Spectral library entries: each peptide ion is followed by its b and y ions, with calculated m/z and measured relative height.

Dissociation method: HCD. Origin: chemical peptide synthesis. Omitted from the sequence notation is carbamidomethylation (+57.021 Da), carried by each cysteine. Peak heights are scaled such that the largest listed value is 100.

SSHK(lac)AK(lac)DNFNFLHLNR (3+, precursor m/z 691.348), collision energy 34
175.071 7 b2
175.119 95 y1
270.156 27 y4++
289.162 23 y2
312.130 23 b3
402.246 44 y3
512.246 29 b4
539.305 100 y4
580.273 12 b9++
583.283 23 b5
652.389 58 y5
783.400 18 b6
799.457 44 y6
880.958 13 y13++
898.427 12 b7
913.500 45 y7
1012.469 24 b8
1060.569 12 y8
1174.612 15 y9
1273.581 15 b10
1289.639 12 y10

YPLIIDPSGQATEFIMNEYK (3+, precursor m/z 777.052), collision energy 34
147.113 69 y1
155.592 7 y2++
261.123 29 b2
310.176 61 y2
374.207 40 b3
439.219 20 y3
487.292 40 b4
553.262 60 y4
600.376 43 b5
684.302 84 y5
715.403 100 b6
797.386 62 y6
899.487 34 b8
944.455 80 y7
956.509 22 b9
1073.497 51 y8
1084.567 25 b10
1155.604 14 b11
1174.545 53 y9
1245.582 18 y10

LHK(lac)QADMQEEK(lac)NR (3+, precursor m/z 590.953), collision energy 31
175.119 94 y1
245.143 10 y3++
251.150 29 b2
289.162 23 y2
290.166 8 b4++
309.664 4 y4++
325.685 17 b5++
383.198 38 b6++
448.718 3 b7++
451.266 19 b3
489.278 53 y3
579.325 24 b4
618.321 61 y4
650.362 17 b5
747.363 100 y5
765.389 85 b6
875.422 36 y6
896.429 18 b7
1006.462 5 y7
1024.488 1 b8
1121.489 1 y8
1282.573 2 b10

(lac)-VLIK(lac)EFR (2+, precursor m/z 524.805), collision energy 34
172.097 9 b1
175.119 12 y1
285.181 30 b2
322.187 21 y2
326.177 4 y4++
382.719 14 y5++
398.265 3 b3
439.261 5 y6++
451.230 25 y3
651.346 100 y4
764.430 64 y5
877.514 35 y6

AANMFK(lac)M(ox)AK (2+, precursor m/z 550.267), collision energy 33
143.081 46 b2
147.113 22 y1
218.150 8 y2
257.124 63 b3
356.689 5 y5++
365.185 42 y3
388.165 5 b4
422.209 9 y6++
479.230 9 y7++
565.301 70 y4
712.370 100 y5
843.410 43 y6
957.453 36 y7
1028.490 3 y8

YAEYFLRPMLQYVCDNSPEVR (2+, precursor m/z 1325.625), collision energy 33
175.119 45 y1
235.108 22 b2
274.187 57 y2
364.150 27 b3
500.283 16 y4
587.315 15 y5
701.358 100 y6
816.385 10 y7
943.467 39 b7
988.988 10 y16++
1075.484 11 y9
1144.054 27 y18++
1238.547 12 y10
1284.645 15 b10
1412.703 12 b11
1707.783 59 y14
1949.892 46 b15

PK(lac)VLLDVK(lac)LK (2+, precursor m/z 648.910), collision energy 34
147.113 59 y1
260.197 37 y2
298.176 100 b2
397.245 50 b3
460.313 29 y3
510.329 20 b4
559.381 24 y4
623.413 7 b5
674.408 22 y5
738.440 26 b6
787.492 26 y6
837.508 10 b7
900.576 61 y7
999.645 66 y8
1199.761 21 y9

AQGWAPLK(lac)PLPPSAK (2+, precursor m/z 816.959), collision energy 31
147.113 21 y1
200.103 44 b2
218.150 4 y2
257.124 29 b3
305.182 6 y3
402.235 7 y4
443.204 24 b4
455.274 13 y8++
499.287 100 y5
514.241 15 b5
560.342 23 y10++
595.861 2 y11++
709.424 62 y7
724.378 4 b7
781.440 4 y14++
909.540 12 y8
924.494 3 b8
1022.624 2 y9
1119.677 49 y10
1190.714 17 y11
1376.794 1 y12
1433.815 5 y13

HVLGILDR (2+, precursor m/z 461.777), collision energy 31
175.119 47 y1
237.135 60 b2
350.219 3 b3
393.248 1 y7++
403.230 2 y3
407.240 2 b4
516.314 2 y4
520.324 3 b5
573.336 25 y5
633.408 1 b6
686.420 100 y6
748.435 1 b7
785.488 37 y7

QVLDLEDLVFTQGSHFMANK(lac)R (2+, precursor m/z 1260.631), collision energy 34
175.119 100 y1
228.134 37 b2
341.218 22 b3
560.315 48 y4
691.356 29 y5
813.399 26 b7
1119.536 70 y9
1247.595 24 y10
1348.643 70 y11
1495.711 98 y12
1594.779 49 y13